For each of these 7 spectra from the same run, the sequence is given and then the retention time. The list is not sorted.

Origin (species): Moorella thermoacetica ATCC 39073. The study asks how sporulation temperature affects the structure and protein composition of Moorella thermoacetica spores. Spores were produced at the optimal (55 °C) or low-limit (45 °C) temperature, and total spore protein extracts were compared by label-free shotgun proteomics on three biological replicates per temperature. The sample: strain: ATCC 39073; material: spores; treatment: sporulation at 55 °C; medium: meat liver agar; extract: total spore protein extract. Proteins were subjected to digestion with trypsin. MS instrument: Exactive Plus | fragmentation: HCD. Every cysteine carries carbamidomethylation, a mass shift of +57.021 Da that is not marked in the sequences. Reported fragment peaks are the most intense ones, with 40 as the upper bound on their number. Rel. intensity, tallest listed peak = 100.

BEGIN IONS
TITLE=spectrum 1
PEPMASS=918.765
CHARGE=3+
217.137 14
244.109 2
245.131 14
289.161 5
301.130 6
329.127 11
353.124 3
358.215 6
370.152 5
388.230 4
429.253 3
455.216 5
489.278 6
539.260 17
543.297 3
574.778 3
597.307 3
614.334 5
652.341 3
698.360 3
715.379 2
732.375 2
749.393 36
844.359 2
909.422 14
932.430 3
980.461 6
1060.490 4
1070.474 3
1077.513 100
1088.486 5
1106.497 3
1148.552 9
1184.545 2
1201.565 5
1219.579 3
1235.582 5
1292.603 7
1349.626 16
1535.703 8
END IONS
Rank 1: MIIANATGCSSIWGGSAPACPYTVNR
Est. probability: 99%
Could also be: -
Fragment assignments:
y9: 1077.513
y6: 749.393
y9^2+: 539.260
y13: 1349.626
y7: 909.422
b2: 245.131
a2: 217.137
int. PAC: 329.127
y10: 1148.552
y14: 1535.703
y12: 1292.603
y8: 980.461
int. WGG: 301.130
b3: 358.215
y4: 489.278
b12-H2O: 1201.565
y2: 289.161
b11-H2O: 1088.486
b6: 614.334
y7^2+: 455.216
y11: 1235.582
y9-NH3: 1060.490
y3: 388.230
b6-NH3: 597.307
b11: 1106.497
b12: 1219.579
y5: 652.341
y10^2+: 574.778
b9: 932.430
b7-NH3: 698.360
b5: 543.297
b4: 429.253
b7: 715.379
int. WG: 244.109
RT (min): 61.0

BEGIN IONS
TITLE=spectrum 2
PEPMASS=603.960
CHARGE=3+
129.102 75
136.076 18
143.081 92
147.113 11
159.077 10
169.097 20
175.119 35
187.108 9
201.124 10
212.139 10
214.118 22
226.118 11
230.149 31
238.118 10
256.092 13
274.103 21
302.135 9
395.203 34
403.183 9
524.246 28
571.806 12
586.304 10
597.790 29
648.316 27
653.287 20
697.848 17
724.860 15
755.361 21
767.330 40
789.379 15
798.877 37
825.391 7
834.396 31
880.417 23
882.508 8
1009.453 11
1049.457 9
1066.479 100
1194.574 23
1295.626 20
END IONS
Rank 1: AAASDVTKGEINEEGYR
Est. probability: 99%
Could also be: -
Fragment assignments:
y9: 1066.479
b2: 143.081
y6: 767.330
y14^2+: 798.877
y1: 175.119
y3: 395.203
int. TK: 230.149
y15^2+: 834.396
y10^2+: 597.790
y4: 524.246
y11^2+: 648.316
y10: 1194.574
y7: 880.417
b3: 214.118
int. ASD: 274.103
y13^2+: 755.361
y11: 1295.626
y5: 653.287
imm(Y): 136.076
y12^2+: 697.848
int. ASD-H2O: 256.092
y8: 1009.453
int. AS: 159.077
int. VT: 201.124
int. TK-H2O: 212.139
int. SDVT: 403.183
int. SDV: 302.135
y9-NH3: 1049.457
y15-H2O^2+: 825.391
RT (min): 29.7

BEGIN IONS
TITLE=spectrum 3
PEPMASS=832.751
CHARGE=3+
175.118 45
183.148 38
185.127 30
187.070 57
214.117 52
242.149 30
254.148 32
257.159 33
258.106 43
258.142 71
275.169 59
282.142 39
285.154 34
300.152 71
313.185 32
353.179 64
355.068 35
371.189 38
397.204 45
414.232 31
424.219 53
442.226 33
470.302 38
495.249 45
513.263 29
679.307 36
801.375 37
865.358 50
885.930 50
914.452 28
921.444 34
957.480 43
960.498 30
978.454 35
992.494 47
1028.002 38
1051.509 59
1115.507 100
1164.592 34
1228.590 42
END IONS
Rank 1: EGLAAAAAAGAETALIHIADAM(+15.99)ADQK
Est. probability: 99%
Could also be: -
Fragment assignments:
y10: 1115.507
y2-NH3: 258.142
b3: 300.152
b4-H2O: 353.179
y10-CH4SO: 1051.509
y2: 275.169
b2: 187.070
b5-H2O: 424.219
int. AAA: 214.117
y8: 865.358
y17^2+: 885.930
y20^2+: 992.494
b6-H2O: 495.249
int. GAE: 258.106
y11: 1228.590
b3-H2O: 282.142
b4: 371.189
y21^2+: 1028.002
y6: 679.307
y9: 978.454
int. AAAA: 285.154
y11-CH4SO: 1164.592
y18^2+: 921.444
b5: 442.226
y2-H2O: 257.159
int. GLAA: 313.185
a5: 414.232
int. GLA: 242.149
int. LA: 185.127
b6: 513.263
y9-CH4SO: 914.452
RT (min): 82.2

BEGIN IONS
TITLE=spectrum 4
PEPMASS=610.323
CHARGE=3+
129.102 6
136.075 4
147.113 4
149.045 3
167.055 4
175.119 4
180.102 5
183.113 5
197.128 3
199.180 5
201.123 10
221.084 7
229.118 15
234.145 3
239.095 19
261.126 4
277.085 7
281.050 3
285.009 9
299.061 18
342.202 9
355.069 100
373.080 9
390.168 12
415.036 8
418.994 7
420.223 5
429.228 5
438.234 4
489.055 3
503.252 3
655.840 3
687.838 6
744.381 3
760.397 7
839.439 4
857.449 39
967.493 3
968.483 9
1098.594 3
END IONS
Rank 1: LDLLM(+15.99)EIQPPKDWSK
Est. probability: 99%
Could also be: -
Fragment assignments:
y7: 857.449
b2: 229.118
int. LM(+15.99)E: 390.168
a2: 201.123
y8-NH3: 968.483
b3: 342.202
y6: 760.397
y1-H2O: 129.102
y11^2+: 687.838
y7^2+: 429.228
y3: 420.223
int. PPKD: 438.234
y7-H2O: 839.439
y1: 147.113
int. LLM(+15.99)E: 503.252
y8-H2O: 967.493
y12^2+: 744.381
y2: 234.145
y11-CH4SO^2+: 655.840
y9: 1098.594
RT (min): 64.9

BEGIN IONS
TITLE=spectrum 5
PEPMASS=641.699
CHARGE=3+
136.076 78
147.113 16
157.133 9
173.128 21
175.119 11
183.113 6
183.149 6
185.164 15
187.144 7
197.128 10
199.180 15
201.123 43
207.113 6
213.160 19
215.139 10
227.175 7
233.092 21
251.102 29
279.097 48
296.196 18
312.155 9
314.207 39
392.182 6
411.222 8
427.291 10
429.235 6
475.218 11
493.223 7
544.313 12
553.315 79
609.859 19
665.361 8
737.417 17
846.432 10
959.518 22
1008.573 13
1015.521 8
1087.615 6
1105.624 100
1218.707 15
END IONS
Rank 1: YDITVILPGTIGKEYIK
Est. probability: 99%
Could also be: -
Fragment assignments:
y10: 1105.624
y10^2+: 553.315
imm(Y): 136.076
b2: 279.097
int. TV: 201.123
int. ITV: 314.207
a2: 251.102
int. TV-CO: 173.128
int. VI: 213.160
y11^2+: 609.859
int. ITV-H2O: 296.196
y6: 737.417
y1: 147.113
y11: 1218.707
int. VI-CO: 185.164
int. IL-CO: 199.180
y9: 1008.573
y10-H2O^2+: 544.313
b4-H2O: 475.218
int. ITVI: 427.291
int. IT: 215.139
int. IT-H2O: 197.128
int. IL: 227.175
int. IT-CO: 187.144
b4: 493.223
int. TV-H2O: 183.113
b3: 392.182
int. DITV: 429.235
y10-H2O: 1087.615
RT (min): 67.4

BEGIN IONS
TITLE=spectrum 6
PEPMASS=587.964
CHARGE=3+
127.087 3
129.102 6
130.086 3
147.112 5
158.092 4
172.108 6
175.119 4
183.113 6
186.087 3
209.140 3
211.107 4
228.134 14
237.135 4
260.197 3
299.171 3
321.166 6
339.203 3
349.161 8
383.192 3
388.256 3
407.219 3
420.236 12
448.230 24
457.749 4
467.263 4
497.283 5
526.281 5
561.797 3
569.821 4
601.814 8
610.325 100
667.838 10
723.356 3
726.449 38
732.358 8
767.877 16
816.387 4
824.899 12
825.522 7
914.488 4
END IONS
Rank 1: INAEDPAHNFRPAPGR
Est. probability: 99%
Could also be: -
Fragment assignments:
y11^2+: 610.325
y14^2+: 767.877
b2: 228.134
y15^2+: 824.899
y12^2+: 667.838
y13^2+: 732.358
y11-NH3^2+: 601.814
y9^2+: 526.281
y5: 497.283
b2-NH3: 211.107
y1: 175.119
y8^2+: 457.749
y15-NH3^2+: 816.387
y1-NH3: 158.092
y8: 914.488
b3: 299.171
y13-H2O^2+: 723.356
y10^2+: 561.797
int. NA: 186.087
Probably mixed in: GPGHVPLQQLK, charge 2, m/z 587.34; its peaks: y1 147.112, y2 260.197, b4 349.161, y3 388.256, b5 448.230, y6 726.449, y7 825.522
RT (min): 29.3

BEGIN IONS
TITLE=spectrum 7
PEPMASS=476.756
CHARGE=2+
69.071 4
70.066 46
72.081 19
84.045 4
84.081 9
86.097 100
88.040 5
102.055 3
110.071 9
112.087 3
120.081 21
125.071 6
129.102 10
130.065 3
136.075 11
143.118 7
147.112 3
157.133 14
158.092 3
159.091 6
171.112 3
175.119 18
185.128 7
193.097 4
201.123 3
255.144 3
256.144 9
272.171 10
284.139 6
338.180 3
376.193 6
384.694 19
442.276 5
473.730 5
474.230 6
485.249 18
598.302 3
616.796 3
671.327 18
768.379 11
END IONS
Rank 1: IAPWFYR
Est. probability: 99%
Could also be: -
Fragment assignments:
imm(L/I): 86.097
imm(P): 70.066
imm(F): 120.081
y5^2+: 384.694
y3: 485.249
y4: 671.327
y1: 175.119
a2: 157.133
imm(Y): 136.075
y5: 768.379
int. PW-CO: 256.144
b2: 185.128
int. PW: 284.139
imm(W): 159.091
imm(R-NH3): 112.087
y1-NH3: 158.092
y2: 338.180
RT (min): 56.9